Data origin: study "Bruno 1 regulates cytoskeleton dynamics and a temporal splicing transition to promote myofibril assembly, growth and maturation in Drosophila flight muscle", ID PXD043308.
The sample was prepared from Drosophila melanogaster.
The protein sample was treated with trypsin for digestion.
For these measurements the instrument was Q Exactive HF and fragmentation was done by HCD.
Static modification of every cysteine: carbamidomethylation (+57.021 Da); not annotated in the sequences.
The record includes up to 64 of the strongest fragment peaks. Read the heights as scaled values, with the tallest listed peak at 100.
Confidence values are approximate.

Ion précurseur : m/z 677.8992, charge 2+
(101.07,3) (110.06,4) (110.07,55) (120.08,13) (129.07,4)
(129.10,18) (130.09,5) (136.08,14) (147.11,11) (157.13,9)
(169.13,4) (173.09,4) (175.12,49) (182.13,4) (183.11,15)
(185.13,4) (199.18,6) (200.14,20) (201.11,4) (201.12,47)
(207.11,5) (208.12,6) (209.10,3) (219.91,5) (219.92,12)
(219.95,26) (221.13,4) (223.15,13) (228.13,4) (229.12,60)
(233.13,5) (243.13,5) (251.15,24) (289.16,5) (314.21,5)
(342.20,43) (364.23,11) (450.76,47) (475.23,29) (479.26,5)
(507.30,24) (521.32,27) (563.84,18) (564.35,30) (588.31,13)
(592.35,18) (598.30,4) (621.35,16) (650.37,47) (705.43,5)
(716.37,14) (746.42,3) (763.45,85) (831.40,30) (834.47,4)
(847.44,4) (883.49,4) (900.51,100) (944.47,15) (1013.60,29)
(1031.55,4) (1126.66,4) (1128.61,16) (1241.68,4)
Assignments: y1 +R (175.12) | y4 +FAK (521.32) | y5 +E (650.37) | y6 +L (763.45) | y7 +H (900.51) | y7++ (450.76) | y8 +L (1013.60) | y8++ (507.30) | y9 +I (1126.66) | y9++ (563.84) | y10++ +D (621.35) | b2 +ID (229.12) | b3 +I (342.20) | b5 +LH (592.35) | b6 +L (705.43) | b7 +E (834.47) | y6-NH3 (746.42) | y7-NH3 (883.49) | a2 (201.12) | a3 (314.21) | int(AK) (200.14) | int(LH-CO) (223.15) | int(LE) (243.13) | int(LH) (251.15) | int(ILH) (364.23) | int(DILH) (479.26) | imm H (110.07) | imm F (120.08)
Suggested sequence: IDILHLEFAKR
Assignment confidence: near certain
Mods: none
Share of listed intensity explained: 69%
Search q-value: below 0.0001
Organism: Drosophila melanogaster
Neutral mass: 1353.784 Da
Order not fixed by the main ion series: F8-K10